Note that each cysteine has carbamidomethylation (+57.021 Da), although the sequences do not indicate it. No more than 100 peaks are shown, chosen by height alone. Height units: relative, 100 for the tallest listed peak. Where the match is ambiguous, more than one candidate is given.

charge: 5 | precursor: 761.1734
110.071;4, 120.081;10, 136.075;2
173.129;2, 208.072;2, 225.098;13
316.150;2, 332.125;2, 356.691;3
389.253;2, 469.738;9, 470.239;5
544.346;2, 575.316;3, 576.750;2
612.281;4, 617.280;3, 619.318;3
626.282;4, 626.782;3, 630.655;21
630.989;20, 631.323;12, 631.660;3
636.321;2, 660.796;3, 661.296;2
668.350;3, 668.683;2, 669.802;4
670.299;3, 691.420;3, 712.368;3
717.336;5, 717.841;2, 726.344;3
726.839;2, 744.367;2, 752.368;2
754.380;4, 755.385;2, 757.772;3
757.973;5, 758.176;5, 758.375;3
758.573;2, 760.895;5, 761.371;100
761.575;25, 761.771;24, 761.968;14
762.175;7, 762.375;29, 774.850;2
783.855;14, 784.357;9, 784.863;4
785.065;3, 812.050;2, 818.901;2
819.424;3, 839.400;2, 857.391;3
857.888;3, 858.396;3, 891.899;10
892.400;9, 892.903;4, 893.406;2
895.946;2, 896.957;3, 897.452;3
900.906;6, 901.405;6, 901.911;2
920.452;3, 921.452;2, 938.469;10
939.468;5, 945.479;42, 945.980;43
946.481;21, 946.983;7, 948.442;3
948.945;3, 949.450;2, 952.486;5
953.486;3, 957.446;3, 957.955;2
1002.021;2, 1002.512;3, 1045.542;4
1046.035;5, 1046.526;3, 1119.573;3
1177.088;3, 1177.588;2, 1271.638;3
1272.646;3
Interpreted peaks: [(110.071, "imm H"), (120.081, "imm F"), (136.075, "imm Y"), (225.098, "b2"), (316.150, "int. SLD"), (356.691, "y6 2+"), (389.253, "y3"), (469.738, "y8 2+"), (470.239, "y8 2+ M+1"), (575.316, "y5"), (612.281, "b6"), (617.280, "b13-NH3 2+"), (619.318, "int. PGVEHV"), (630.655, "y17 3+"), (630.989, "y17 3+ M+1"), (631.323, "y17 3+ M+2"), (631.660, "y17 3+ M+3"), (636.321, "y11 2+"), (660.796, "b14-NH3 2+"), (661.296, "b14-NH3 2+ M+1"), (668.350, "y18 3+"), (668.683, "y18 3+ M+1"), (712.368, "y6"), (717.336, "b15-NH3 2+"), (717.841, "b15-NH3 2+ M+1"), (754.380, "y13 2+"), (757.772, "precursor-NH3 5+"), (757.973, "precursor-NH3 5+ M+1"), (758.176, "precursor-NH3 5+ M+2"), (758.375, "precursor-NH3 5+ M+3"), (774.850, "b16-NH3 2+"), (818.901, "y14 2+"), (891.899, "b18-NH3 2+"), (892.400, "b18-NH3 2+ M+1"), (892.903, "b18-NH3 2+ M+2"), (893.406, "b18-NH3 2+ M+3"), (896.957, "y16 2+"), (897.452, "y16 2+ M+1"), (920.452, "y8-H2O"), (921.452, "y8-H2O M+1"), (938.469, "y8"), (939.468, "y8 M+1"), (945.479, "y17 2+"), (945.980, "y17 2+ M+1"), (946.481, "y17 2+ M+2"), (946.983, "y17 2+ M+3"), (948.442, "b19-NH3 2+"), (948.945, "b19-NH3 2+ M+1"), (949.450, "b19-NH3 2+ M+2"), (1002.021, "y18 2+"), (1045.542, "y19 2+"), (1046.035, "y19 2+ M+1"), (1271.638, "y11"), (1272.646, "y11 M+1")]
Best hit: SHSDGKPNGPSSVSLDFSLPGVEHVYGIPEHADTLR (0.99)
Modifications: none
Chemical formula: C166H253N47O56
Calculated mass: 3800.8394 Da
Backbone bonds with an ion: 13 of 35
Stretches of unproven order: S1-H2, S3-K6, P7-F17, G21-V22, H24-V25, Y26-I28, P29-E30, A32-D33, T34-R36

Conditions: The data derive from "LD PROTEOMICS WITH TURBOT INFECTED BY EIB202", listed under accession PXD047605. The sample was prepared from Scophthalmus maximus. Experimental condition: material: liver lipid droplets; time: 48 hours post-injection; treatment: PBS injection (control). The sample was digested using trypsin. Tandem mass spectra were obtained on Q Exactive HF by means of HCD fragmentation.